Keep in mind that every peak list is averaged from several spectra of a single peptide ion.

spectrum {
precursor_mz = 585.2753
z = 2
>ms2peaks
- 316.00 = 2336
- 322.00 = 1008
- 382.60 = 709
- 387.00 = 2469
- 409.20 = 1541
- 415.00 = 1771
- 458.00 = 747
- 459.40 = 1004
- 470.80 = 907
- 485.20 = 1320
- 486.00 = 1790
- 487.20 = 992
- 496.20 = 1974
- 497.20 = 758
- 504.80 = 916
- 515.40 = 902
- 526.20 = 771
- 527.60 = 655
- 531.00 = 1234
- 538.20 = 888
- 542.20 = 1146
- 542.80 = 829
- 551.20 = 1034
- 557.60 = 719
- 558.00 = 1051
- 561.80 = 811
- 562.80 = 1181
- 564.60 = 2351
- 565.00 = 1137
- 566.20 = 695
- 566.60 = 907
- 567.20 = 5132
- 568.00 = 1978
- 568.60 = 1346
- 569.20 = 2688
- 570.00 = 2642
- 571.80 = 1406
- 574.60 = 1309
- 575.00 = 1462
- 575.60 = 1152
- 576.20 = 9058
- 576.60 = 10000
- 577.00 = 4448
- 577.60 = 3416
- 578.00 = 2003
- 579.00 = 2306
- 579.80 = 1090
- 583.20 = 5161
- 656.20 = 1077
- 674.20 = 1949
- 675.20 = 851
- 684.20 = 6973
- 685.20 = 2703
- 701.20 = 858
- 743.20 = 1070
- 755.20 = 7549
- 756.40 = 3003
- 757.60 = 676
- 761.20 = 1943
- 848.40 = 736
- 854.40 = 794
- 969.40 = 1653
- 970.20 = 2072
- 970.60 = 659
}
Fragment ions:
316.00  b3
322.00  y2
387.00  a4
409.20  y3
415.00  b4
485.20  y9++
496.20  y4
497.20  y4 isotope
569.20  b6-H2O
576.60  parent-H2O++
583.20  y5
656.20  b7-H2O
674.20  b7
675.20  b7 isotope
684.20  y6
685.20  y6 isotope
743.20  b8-H2O
755.20  y7
761.20  b8
848.40  b9
854.40  y8
969.40  y9
Candidate sequences:
1) AEDVATSSSFR, high
Theoretical neutral mass: 1168.5360 Da

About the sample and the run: The sample was prepared from Danio rerio. Precursors were fragmented using CID. Fragments were measured at unit resolution, so match them within 0.5 m/z.